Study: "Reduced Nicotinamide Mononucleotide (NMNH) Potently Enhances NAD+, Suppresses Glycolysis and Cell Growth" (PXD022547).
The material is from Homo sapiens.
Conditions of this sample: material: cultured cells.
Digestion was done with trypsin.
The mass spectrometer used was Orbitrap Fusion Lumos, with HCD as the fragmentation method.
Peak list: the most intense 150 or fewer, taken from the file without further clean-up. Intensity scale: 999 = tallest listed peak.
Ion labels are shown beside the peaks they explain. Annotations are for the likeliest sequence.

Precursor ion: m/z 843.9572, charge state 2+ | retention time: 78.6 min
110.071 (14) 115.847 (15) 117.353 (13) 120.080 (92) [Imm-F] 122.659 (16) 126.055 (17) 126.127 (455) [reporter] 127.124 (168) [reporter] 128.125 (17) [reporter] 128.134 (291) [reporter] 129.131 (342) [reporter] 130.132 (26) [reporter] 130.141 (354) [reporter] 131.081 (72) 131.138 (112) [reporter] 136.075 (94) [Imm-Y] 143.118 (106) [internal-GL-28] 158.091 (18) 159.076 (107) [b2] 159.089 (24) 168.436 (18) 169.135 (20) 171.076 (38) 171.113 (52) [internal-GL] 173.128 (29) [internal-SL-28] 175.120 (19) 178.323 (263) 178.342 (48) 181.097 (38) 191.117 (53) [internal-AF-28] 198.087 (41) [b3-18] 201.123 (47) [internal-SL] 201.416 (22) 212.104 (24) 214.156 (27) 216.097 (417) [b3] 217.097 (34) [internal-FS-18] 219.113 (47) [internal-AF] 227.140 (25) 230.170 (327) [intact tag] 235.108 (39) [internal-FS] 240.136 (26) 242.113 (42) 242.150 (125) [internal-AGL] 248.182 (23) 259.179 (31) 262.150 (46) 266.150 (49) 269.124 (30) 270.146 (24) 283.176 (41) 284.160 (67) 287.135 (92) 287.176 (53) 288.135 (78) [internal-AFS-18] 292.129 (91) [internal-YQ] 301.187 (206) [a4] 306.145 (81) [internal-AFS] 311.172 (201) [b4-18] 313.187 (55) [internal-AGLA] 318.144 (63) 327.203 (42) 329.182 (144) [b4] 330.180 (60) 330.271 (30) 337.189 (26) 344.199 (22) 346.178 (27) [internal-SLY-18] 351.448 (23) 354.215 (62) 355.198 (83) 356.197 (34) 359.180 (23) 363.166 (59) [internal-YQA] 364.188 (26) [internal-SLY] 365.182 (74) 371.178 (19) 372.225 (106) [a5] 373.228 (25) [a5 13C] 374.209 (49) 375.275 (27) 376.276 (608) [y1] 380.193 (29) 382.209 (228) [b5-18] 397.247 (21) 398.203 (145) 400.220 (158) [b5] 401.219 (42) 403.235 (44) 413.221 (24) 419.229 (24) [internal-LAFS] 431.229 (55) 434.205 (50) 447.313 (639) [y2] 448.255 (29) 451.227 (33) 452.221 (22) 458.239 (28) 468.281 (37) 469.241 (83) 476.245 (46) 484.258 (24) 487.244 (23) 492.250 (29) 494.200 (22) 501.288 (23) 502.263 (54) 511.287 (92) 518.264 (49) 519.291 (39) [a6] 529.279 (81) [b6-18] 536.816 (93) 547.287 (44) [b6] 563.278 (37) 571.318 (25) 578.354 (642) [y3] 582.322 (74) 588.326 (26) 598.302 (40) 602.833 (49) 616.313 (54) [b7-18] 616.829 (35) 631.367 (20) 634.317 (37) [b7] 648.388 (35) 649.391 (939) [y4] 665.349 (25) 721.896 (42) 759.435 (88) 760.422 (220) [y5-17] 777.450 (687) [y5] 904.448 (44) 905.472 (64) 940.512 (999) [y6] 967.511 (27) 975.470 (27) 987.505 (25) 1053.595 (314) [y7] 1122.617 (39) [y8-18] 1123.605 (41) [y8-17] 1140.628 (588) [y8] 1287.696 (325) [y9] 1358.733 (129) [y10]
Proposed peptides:
#1 SAGLAFSLYQAMAK(+229.16) | confident, 99%
Modified residues: a TMT 6/10/11-plex tag on K14 | Calculated mass: 1685.9014 Da | Mass error: -0.9 ppm | Intensity explained: 75% | Cleavages seen: 12 of 13 | Source protein: Serpin H1 (SERPINH1, P50454) | Position in protein: 47-60 | Taxon: Homo sapiens | Measured neutral mass: 1685.900 Da | Order not fixed by the main ion series: S1-A2